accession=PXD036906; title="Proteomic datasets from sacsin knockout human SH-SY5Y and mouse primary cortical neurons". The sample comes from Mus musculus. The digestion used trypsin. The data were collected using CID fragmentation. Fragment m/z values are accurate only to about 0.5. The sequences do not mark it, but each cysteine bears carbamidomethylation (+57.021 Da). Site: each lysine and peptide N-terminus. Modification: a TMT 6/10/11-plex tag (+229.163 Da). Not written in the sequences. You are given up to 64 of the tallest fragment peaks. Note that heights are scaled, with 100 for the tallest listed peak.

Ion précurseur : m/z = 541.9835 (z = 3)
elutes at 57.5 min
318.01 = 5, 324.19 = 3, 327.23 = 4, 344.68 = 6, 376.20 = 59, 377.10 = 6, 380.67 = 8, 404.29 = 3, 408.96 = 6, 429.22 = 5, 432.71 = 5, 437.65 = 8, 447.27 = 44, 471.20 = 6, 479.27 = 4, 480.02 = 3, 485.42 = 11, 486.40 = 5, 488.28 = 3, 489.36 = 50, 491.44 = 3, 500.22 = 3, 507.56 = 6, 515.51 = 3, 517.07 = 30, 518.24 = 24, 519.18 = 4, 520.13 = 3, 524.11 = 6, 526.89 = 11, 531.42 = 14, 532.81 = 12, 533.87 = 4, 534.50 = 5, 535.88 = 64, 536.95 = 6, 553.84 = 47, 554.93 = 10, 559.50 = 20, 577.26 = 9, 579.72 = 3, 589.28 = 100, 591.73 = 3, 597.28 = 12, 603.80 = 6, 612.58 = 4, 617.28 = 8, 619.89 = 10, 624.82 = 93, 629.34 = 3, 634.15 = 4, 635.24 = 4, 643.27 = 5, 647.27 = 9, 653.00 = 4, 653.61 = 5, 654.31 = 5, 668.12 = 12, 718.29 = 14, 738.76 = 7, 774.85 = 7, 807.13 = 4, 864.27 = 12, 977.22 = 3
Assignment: YTELQLEAAK, 0.65 or ATFVSELEAAK, 0.30
Neutral mass: 1622.929 Da
Peak identities for the leading candidate: {"y1": 376.20, "y2": 447.27, "y3": 518.24, "y4": 647.27, "y5(2+)": 380.67, "b5": 864.27, "b6(2+)": 489.36, "b7(2+)": 553.84, "b8(2+)": 589.28, "b9(2+)": 624.82, "y2-H2O": 429.22, "y3-H2O": 500.22, "b4-H2O": 718.29, "parent-H2O(3+)": 535.88, "y1 iso1": 377.10, "y3 iso1": 519.18}